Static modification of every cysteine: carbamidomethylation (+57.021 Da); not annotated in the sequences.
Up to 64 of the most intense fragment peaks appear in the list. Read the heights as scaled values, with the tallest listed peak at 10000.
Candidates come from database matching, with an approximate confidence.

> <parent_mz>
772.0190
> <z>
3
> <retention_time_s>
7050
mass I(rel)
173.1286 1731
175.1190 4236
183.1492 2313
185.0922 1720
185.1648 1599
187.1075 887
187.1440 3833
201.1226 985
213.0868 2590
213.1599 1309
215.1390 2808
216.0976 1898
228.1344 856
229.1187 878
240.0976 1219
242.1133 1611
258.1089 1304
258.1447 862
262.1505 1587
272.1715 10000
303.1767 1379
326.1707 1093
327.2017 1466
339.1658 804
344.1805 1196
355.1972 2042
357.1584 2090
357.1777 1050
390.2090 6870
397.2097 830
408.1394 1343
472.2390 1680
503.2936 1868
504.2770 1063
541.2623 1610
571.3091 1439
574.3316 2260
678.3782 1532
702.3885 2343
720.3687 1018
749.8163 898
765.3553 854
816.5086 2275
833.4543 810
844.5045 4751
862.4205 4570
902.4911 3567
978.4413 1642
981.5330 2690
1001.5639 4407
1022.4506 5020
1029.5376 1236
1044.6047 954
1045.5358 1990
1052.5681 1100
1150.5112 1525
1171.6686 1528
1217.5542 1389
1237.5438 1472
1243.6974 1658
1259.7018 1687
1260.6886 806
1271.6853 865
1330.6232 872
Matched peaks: 175.1190 -> y1, 187.1440 -> a2, 215.1390 -> b2, 303.1767 -> y2, 326.1707 -> b3-H2O, 339.1658 -> internal EQV-H2O, 344.1805 -> b3, 357.1777 -> internal EQV, 390.2090 -> y3, 408.1394 -> internal YED, 472.2390 -> b4, 503.2936 -> y4, 571.3091 -> b5, 574.3316 -> y5, 702.3885 -> y6, 862.4205 -> y7, 978.4413 -> b8, 1022.4506 -> y8, 1150.5112 -> y9, 1237.5438 -> y10
Match: TLEQVYEDVSQCCQALSQR - 99%
Modified residues: only the fixed ones
Calculated monoisotopic mass: 2313.0365 Da
Share of listed intensity explained: 38%
Backbone bonds with an ion: 15 of 18
Measured neutral mass: 2313.035 Da
Order not fixed by the main ion series: T1-L2, Y6-D8

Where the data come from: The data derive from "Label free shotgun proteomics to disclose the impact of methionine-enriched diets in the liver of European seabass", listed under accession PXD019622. organism=Dicentrarchus labrax. Sample conditions: material: liver; time: 85 days of feeding. The digestion used trypsin. The peptides were measured on Q Exactive.